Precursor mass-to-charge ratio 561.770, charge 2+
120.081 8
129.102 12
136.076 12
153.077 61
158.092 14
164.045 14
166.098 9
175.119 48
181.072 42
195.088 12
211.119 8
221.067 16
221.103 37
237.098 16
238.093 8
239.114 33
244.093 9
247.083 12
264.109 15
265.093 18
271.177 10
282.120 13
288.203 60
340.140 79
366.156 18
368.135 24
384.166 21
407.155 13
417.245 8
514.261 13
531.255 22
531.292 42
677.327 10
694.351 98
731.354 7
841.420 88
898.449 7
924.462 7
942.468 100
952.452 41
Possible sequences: {"(+43.01)-HTFYNELR": 0.99}
PTMs: carbamylation on the N-terminus; Molecular formula: C50H71N15O15; Calculated mass: 1121.5254 Da; Matched intensity: 62%; Cleavages seen: 7 of 7; Observed mass: 1121.525 Da
Fragment matches: 175.119 (y1); 288.203 (y2); 417.245 (y3); 531.292 (y4); 694.351 (y5); 841.420 (y6); 942.468 (y7); 181.072 (b1); 282.120 (b2); 158.092 (y1-NH3); 271.177 (y2-NH3); 514.261 (y4-NH3); 677.327 (y5-NH3); 924.462 (y7-H2O); 264.109 (b2-H2O); 153.077 (a1); 244.093 (internal NE); 407.155 (internal YNE); 120.081 (imm. F); 136.076 (imm. Y)

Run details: The specimen is from Homo sapiens. Conditions of this sample: clinical group: histologically normal; time: adult; material: monocytes; extract: basic reversed-phase peptide fractionation; method: basic reversed-phase fractionation, LTQ Orbitrap Elite; fraction: 18. Precursors were fragmented using HCD.